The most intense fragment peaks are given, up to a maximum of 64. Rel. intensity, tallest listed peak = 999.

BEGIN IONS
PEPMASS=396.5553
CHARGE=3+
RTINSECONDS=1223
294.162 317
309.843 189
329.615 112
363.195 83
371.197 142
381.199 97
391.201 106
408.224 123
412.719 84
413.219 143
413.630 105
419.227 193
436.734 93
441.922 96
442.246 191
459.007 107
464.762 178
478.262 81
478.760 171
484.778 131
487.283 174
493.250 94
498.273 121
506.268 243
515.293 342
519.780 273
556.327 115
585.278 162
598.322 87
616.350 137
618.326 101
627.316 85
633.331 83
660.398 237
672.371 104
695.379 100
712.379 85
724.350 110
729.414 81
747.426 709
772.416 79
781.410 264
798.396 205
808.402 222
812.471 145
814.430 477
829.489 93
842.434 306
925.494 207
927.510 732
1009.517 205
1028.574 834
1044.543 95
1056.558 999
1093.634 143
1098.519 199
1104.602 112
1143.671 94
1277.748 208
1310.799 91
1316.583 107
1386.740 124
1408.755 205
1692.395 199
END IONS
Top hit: RHFSGRTITL
Match confidence: 0.99
Modifications: none
Elemental formula: C52H86N18O14
Mass error: -10.9 ppm
Backbone bonds with an ion: 8 of 9
Labelled peaks:
b2+	294.16
b6++	371.20
b7-H2O++	412.72
b8++	478.26
b9-H2O++	519.78
b5+	585.28
y6+	660.40
b6-NH3+	724.35
y7-H2O+	729.41
y7+	747.43
a7+	814.43
b7+	842.43
a9+	1028.57
b9+	1056.56

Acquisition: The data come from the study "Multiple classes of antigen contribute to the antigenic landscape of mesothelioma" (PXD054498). Taxon: Homo sapiens. Experimental condition: material: pleural effusion cells; clinical group: epithelioid malignant pleural mesothelioma; extract: HLA class I peptides (W6/32 immunoprecipitation). Peptides analyzed as is, no protease digest. MS used: Bruker Daltonics timsTOF series.